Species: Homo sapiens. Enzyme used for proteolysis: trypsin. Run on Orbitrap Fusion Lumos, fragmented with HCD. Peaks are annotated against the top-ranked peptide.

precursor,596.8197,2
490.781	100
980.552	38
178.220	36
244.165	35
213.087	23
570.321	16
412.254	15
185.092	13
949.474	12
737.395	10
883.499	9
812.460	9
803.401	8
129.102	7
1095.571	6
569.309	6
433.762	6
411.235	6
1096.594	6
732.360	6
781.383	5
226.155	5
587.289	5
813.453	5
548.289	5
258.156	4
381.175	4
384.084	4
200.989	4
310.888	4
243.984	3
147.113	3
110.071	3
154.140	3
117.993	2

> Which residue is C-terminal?
Lysine, symbol K.

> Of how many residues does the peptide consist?
The peptide has 11 residues.

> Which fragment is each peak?
m/z 147.113: y1
m/z 244.165: y2
m/z 412.254: y4
m/z 570.321: y6
m/z 812.460: y7
m/z 883.499: y8
m/z 980.552: y9
m/z 490.781: y9^2
m/z 1095.571: y10
m/z 548.289: y10^2
m/z 213.087: b2
m/z 381.175: b4
m/z 781.383: b7
m/z 949.474: b9
m/z 129.102: y1-H2O
m/z 226.155: y2-H2O
m/z 185.092: a2
m/z 411.235: int. PAK(gg)

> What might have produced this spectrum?
#1 PDPAK(gg)SAPAPK	near certain, 99%

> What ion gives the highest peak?
Peak at m/z 490.781, assigned y9^2: the last 9 residues (PAKSAPAPK), charge 2+.

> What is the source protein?
Histone H2B type 1-H (H2BC9, Q93079), residues 2 to 12; number of other genes with the same peptide: 2.

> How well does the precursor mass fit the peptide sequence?
The expected m/z is 596.8197, making the error +0.1 ppm.